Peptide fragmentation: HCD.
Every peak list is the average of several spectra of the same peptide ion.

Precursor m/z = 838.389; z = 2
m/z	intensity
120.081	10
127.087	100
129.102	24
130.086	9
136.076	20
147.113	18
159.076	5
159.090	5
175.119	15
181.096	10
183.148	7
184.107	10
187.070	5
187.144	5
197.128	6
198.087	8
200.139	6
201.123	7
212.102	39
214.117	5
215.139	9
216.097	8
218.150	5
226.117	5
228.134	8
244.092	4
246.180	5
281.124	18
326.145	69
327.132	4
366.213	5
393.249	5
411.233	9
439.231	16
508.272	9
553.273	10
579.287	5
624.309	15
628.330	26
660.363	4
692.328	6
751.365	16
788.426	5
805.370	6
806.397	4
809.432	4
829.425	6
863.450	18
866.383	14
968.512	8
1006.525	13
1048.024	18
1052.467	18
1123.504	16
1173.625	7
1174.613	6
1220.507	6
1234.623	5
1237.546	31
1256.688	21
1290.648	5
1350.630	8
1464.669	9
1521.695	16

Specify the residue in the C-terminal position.
Lysine, i.e. K.

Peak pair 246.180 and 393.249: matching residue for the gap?
Taking the difference yields 147.069, in agreement with phenylalanine (F), residue mass 147.068.

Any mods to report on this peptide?
Yes, list carbamidomethylation on the N-terminus.

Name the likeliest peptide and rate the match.
(+57.02)-PGNINAWDNEDFVK
How sure: 0.99

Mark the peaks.
m/z 147.11: y1
m/z 246.18: y2
m/z 393.25: y3
m/z 508.27: y4
m/z 751.37: y6
m/z 866.38: y7
m/z 1052.47: y8
m/z 1123.50: y9
m/z 1237.55: y10
m/z 1350.63: y11
m/z 1464.67: y12
m/z 1521.70: y13
m/z 212.10: b2
m/z 326.15: b3
m/z 439.23: b4
m/z 553.27: b5
m/z 624.31: b6
m/z 129.10: y1-H2O
m/z 130.09: y1-NH3
m/z 127.09: a1
m/z 184.11: a2
m/z 411.23: a4
m/z 200.14: int. NI-CO
m/z 216.10: int. NE-CO
m/z 228.13: int. NI
m/z 244.09: int. NE
m/z 120.08: imm. F
m/z 159.09: imm. W